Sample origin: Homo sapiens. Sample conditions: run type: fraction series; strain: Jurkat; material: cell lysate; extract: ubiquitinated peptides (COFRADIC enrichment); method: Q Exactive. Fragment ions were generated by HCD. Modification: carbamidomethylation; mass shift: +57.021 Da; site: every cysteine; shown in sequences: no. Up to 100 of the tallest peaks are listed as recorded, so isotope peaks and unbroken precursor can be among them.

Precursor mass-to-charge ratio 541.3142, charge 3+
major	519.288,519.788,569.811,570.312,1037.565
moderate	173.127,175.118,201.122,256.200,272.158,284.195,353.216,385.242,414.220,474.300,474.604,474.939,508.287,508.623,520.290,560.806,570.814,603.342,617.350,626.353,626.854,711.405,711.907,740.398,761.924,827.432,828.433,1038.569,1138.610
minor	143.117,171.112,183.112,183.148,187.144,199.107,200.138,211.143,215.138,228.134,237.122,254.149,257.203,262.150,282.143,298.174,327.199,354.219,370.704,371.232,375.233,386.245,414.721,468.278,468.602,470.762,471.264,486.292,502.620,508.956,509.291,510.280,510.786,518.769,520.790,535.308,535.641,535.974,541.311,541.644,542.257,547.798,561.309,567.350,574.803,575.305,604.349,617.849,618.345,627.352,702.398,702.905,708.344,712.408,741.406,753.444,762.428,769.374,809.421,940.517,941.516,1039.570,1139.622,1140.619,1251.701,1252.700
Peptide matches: {"VTK(ac)LTPLSHEVISR": "98%"}
Formula: C72H124N20O22 | Monoisotopic mass: 1620.9199 Da
Matched peaks:
ion	m/z
y1	175.118
y2	262.150
y3	375.233
y4	474.300
y5	603.342
y6	740.398
y6^2	370.704
y7	827.432
y7^2	414.220
y8	940.517
y8^2	470.762
y9	1037.565
y9^2	519.288
y10	1138.610
y10^2	569.811
y11	1251.701
y11^2	626.353
y12^2	711.405
y12^3	474.604
y13^2	761.924
y13^3	508.287
b2	201.122
y7-H2O	809.421
y9-H2O^2	510.280
y10-H2O^2	560.806
y11-H2O^2	617.350
y12-H2O^2	702.398
b2-H2O	183.112
b3-H2O	353.216
b5-H2O	567.350
a2	173.127
prec-H2O^3	535.308
prec^3	541.311
internal TP-CO	171.112
internal PL-CO	183.148
internal LT-CO	187.144
internal TP	199.107
internal PL	211.143
internal LT	215.138
internal TK(ac)-H2O	254.149
internal K(ac)L-CO	256.200
internal TK(ac)	272.158
internal K(ac)L	284.195
internal PLS	298.174
internal TK(ac)L	385.242
internal TK(ac)LT	486.292
Imm-K(ac)	143.117
internal K(ac)L-CO isotope	257.203
b3-H2O isotope	354.219
internal TK(ac)L isotope	386.245
y7^2 isotope	414.721
y8^2 isotope	471.264
y12^3 isotope	474.939
y13^3 isotope	508.623
y13^3 2nd isotope	508.956
y13^3 3rd isotope	509.291
y9-H2O^2 isotope	510.786
y9^2 isotope	519.788
y9^2 2nd isotope	520.290
y9^2 3rd isotope	520.790
prec-H2O^3 isotope	535.641
prec-H2O^3 2nd isotope	535.974
prec^3 isotope	541.644
y10-H2O^2 isotope	561.309
y10^2 isotope	570.312
y10^2 2nd isotope	570.814
y5 isotope	604.349
y11-H2O^2 isotope	617.849
y11^2 isotope	626.854
y11^2 2nd isotope	627.352
y12-H2O^2 isotope	702.905
y12^2 isotope	711.907
y12^2 2nd isotope	712.408
y6 isotope	741.406
y13^2 isotope	762.428
y7 isotope	828.433
y8 isotope	941.516
y9 isotope	1038.569
y9 2nd isotope	1039.570
y10 isotope	1139.622
y10 2nd isotope	1140.619
y11 isotope	1252.700